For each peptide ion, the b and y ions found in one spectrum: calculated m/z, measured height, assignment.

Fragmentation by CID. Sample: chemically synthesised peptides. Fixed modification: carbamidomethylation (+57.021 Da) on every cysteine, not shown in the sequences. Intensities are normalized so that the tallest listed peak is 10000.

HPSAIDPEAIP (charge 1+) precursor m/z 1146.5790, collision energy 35
393.188,14 (b4)
506.272,31 (b5)
526.287,142 (y5)
621.299,787 (b6)
718.352,27 (b7)
754.398,7 (y7)
825.435,6 (y8)
847.394,138 (b8)
912.467,208 (y9)
918.432,415 (b9)
1009.520,337 (y10)
1031.516,10000 (b10)

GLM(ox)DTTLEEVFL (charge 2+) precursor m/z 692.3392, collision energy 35
279.170,6725 (y2)
318.148,117 (b3)
378.239,1025 (y3)
433.175,348 (b4)
507.281,3584 (y4)
534.223,3235 (b5)
635.271,3326 (b6)
636.324,8027 (y5)
748.355,3070 (b7)
749.408,2911 (y6)
850.456,2848 (y7)
877.397,4517 (b8)
951.503,585 (y8)
1006.440,2999 (b9)
1066.530,504 (y9)
1105.508,10000 (b10)
1252.577,1062 (b11)

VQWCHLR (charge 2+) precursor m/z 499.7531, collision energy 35
175.119,330 (y1)
228.134,1886 (b2)
288.203,578 (y2)
293.150,21 (y4²⁺)
356.155,53 (b5²⁺)
386.190,1461 (y5²⁺)
412.697,47 (b6²⁺)
414.214,446 (b3)
425.262,925 (y3)
450.219,1149 (y6²⁺)
574.244,157 (b4)
585.293,2017 (y4)
711.303,360 (b5)
771.372,10000 (y5)
824.387,602 (b6)
899.430,119 (y6)

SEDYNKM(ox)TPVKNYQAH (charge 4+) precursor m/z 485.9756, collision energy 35
156.077,340 (y1)
217.082,2051 (b2)
227.114,145 (y2)
254.129,12 (y6³⁺)
287.152,10 (y7³⁺)
316.643,211 (y5²⁺)
319.503,473 (y8³⁺)
332.109,532 (b3)
353.186,115 (y9³⁺)
355.172,113 (y3)
369.159,176 (b6²⁺)
380.690,123 (y6²⁺)
402.197,327 (y10³⁺)
430.225,213 (y7²⁺)
437.208,87 (b11³⁺)
442.676,232 (b7²⁺)
444.896,296 (y11³⁺)
475.222,818 (b12³⁺)
478.751,2164 (y8²⁺)
482.910,13 (y12³⁺)
493.200,75 (b8²⁺)
495.172,102 (b4)
518.236,219 (y4)
529.275,1210 (y9²⁺)
529.577,1210 (b13³⁺)
537.265,2329 (y13³⁺)
572.263,262 (b14³⁺)
575.607,10000 (y14³⁺)
591.261,129 (b10²⁺)
595.942,228 (b15³⁺)
602.793,983 (y10²⁺)
609.215,164 (b5)
618.621,831 (y15³⁺)
632.279,216 (y5)
655.308,137 (b11²⁺)
666.840,122 (y11²⁺)
712.330,91 (b12²⁺)
723.862,78 (y12²⁺)
737.310,228 (b6)
760.374,64 (y6)
805.393,29 (y13²⁺)
857.891,57 (b14²⁺)
859.442,27 (y7)
884.345,57 (b7)
956.495,10 (y8)
985.393,71 (b8)
1181.514,30 (b10)

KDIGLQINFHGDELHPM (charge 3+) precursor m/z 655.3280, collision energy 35
192.589,4 (y3²⁺)
244.129,251 (b2)
247.111,2588 (y2)
249.131,117 (y4²⁺)
264.163,74 (b5²⁺)
328.192,67 (b6²⁺)
357.213,357 (b3)
371.165,113 (y6²⁺)
384.170,260 (y3)
414.235,158 (b4)
468.206,731 (y8²⁺)
497.254,694 (y4)
515.290,180 (b9²⁺)
527.319,565 (b5)
541.740,436 (y9²⁺)
583.819,677 (b10²⁺)
598.761,541 (y10²⁺)
612.330,750 (b11²⁺)
626.297,450 (y5)
669.844,293 (b12²⁺)
719.333,452 (y12²⁺)
734.365,1830 (b13²⁺)
741.324,349 (y6)
768.461,433 (b7)
775.875,460 (y13²⁺)
790.907,1198 (b14²⁺)
798.345,1565 (y7)
804.385,2147 (y14²⁺)
859.436,10000 (b15²⁺)
860.927,4084 (y15²⁺)
882.504,346 (b8)
907.963,148 (b16²⁺)
918.441,5811 (y16²⁺)
935.404,649 (y8)
1029.573,503 (b9)
1082.472,183 (y9)
1166.632,77 (b10)
1196.515,228 (y10)
1223.653,17 (b11)
1309.599,130 (y11)
1338.680,69 (b12)
1437.658,20 (y12)
1467.723,17 (b13)
1580.807,125 (b14)
1607.763,11 (y14)

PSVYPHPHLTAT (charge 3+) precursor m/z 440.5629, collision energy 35
185.092,209 (b2)
191.103,410 (y2)
284.160,135 (b3)
292.150,159 (y3)
320.177,34 (y6²⁺)
341.171,910 (b6²⁺)
388.706,314 (y7²⁺)
389.698,47 (b7²⁺)
405.234,296 (y4)
447.224,197 (b4)
458.227,455 (b8²⁺)
514.769,1167 (b9²⁺)
518.764,114 (y9²⁺)
542.293,113 (y5)
544.277,242 (b5)
565.293,2971 (b10²⁺)
568.298,411 (y10²⁺)
600.812,10000 (b11²⁺)
611.814,499 (y11²⁺)
639.346,485 (y6)
681.336,314 (b6)
776.405,10 (y7)
778.388,10 (b7)
873.458,69 (y8)
915.447,18 (b8)
1028.531,3 (b9)
1036.521,4 (y9)

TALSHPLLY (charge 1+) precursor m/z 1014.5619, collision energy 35
286.176,10 (b3)
295.165,69 (y2)
373.208,43 (b4)
408.249,103 (y3)
505.302,1539 (y4)
510.267,3496 (b5)
607.320,780 (b6)
642.361,594 (y5)
720.404,2214 (b7)
729.393,780 (y6)
833.488,10000 (b8)
842.477,627 (y7)
913.514,115 (y8)

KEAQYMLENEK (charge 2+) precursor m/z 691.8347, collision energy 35
258.145,1433 (b2)
276.155,712 (y2)
329.182,856 (b3)
376.176,169 (b6²⁺)
382.186,46 (y6²⁺)
390.198,3276 (y3)
457.241,611 (b4)
497.239,33 (b8²⁺)
519.241,3494 (y4)
563.266,238 (y9²⁺)
618.782,658 (b10²⁺)
620.304,1583 (b5)
627.787,779 (y10²⁺)
632.325,4763 (y5)
751.344,2190 (b6)
763.365,6367 (y6)
864.428,3096 (b7)
926.429,8364 (y7)
993.471,3647 (b8)
1054.487,2595 (y8)
1107.514,1564 (b9)
1125.525,10000 (y9)
1236.557,3411 (b10)
1254.567,8442 (y10)

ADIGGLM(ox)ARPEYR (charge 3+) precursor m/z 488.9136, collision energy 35
175.119,10 (y1)
187.071,310 (b2)
234.116,4 (y3²⁺)
282.642,43 (y4²⁺)
300.155,482 (b3)
338.182,118 (y2)
357.177,312 (b4)
360.693,66 (y5²⁺)
396.212,346 (y6²⁺)
414.198,78 (b5)
451.232,599 (b9²⁺)
526.271,424 (y8²⁺)
527.282,281 (b6)
554.782,2959 (y9²⁺)
564.278,415 (y4)
564.279,415 (b11²⁺)
583.293,10000 (y10²⁺)
639.835,4565 (y11²⁺)
645.811,3 (b12²⁺)
674.318,48 (b7)
697.348,442 (y12²⁺)
720.379,1 (y5)
745.355,22 (b8)
791.416,18 (y6)
901.456,13 (b9)

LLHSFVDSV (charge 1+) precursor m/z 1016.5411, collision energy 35
320.145,85 (y3)
364.234,1685 (b3)
419.214,114 (y4)
451.266,1370 (b4)
566.282,461 (y5)
598.335,3147 (b5)
653.314,449 (y6)
697.403,9248 (b6)
790.373,7573 (y7)
812.430,9219 (b7)
899.462,10000 (b8)
903.457,316 (y8)